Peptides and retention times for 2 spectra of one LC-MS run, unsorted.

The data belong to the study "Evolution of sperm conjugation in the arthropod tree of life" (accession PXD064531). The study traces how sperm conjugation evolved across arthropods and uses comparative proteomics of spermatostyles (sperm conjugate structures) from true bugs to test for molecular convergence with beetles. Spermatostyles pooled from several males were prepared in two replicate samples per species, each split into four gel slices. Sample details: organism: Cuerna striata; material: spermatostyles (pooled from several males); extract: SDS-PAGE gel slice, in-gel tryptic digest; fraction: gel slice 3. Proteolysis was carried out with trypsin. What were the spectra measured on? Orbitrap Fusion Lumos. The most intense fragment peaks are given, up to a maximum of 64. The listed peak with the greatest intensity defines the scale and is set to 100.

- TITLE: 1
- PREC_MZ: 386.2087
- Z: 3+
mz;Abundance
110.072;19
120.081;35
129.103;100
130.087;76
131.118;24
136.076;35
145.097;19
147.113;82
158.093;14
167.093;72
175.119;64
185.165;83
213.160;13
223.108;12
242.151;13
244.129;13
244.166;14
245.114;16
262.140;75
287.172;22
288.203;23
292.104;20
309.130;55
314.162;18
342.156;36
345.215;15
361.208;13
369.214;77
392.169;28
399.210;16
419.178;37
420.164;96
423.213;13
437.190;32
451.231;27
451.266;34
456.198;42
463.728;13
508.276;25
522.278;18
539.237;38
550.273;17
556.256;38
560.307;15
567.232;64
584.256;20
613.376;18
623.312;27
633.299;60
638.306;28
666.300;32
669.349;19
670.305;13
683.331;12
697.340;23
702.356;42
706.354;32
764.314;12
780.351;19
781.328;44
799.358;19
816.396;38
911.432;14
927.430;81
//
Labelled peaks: [(110.072, "H immonium"), (120.081, "F immonium"), (129.103, "y1-H2O"), (130.087, "y1-NH3"), (147.113, "y1"), (185.165, "a2"), (213.160, "b2"), (244.129, "y2-H2O"), (245.114, "y2-NH3"), (262.140, "y2"), (361.208, "y3"), (437.190, "internal QNH[Carbamidomethyl]"), (456.198, "internal NH[Carbamidomethyl]F"), (463.728, "y7-H2O++"), (508.276, "y4"), (550.273, "internal LQNH[Carbamidomethyl]"), (584.256, "internal QNH[Carbamidomethyl]F"), (702.356, "y5"), (816.396, "y6"), (927.430, "y7-NH3")]
First choice: VLQNH[Carbamidomethyl]FVDK (very likely)
Elution time: 37.6 minutes

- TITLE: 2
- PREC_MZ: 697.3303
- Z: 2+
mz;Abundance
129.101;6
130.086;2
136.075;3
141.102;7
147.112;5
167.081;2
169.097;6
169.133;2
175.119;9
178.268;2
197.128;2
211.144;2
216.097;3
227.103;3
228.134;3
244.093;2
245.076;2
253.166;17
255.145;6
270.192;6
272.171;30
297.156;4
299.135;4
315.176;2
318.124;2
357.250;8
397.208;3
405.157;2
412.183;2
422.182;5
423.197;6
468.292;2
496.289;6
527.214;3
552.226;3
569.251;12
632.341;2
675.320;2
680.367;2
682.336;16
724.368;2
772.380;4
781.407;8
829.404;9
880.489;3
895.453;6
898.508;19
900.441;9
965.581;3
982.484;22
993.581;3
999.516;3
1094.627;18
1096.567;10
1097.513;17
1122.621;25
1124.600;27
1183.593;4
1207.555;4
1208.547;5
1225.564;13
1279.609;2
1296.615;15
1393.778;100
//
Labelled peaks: [(141.102, "a2"), (169.097, "b2"), (175.119, "y1"), (297.156, "b3"), (318.124, "y2-NH3"), (405.157, "y3-NH3"), (412.183, "b4"), (422.182, "y3"), (552.226, "y4-NH3"), (569.251, "y4"), (682.336, "y5"), (781.407, "y6"), (895.453, "y7"), (982.484, "y8"), (1097.513, "y9"), (1207.555, "y10-H2O"), (1208.547, "y10-NH3"), (1225.564, "y10"), (1296.615, "y11")]
First choice: PAQDSNVIFSC[Carbamidomethyl]R (near certain)
Elution time: 57.9 minutes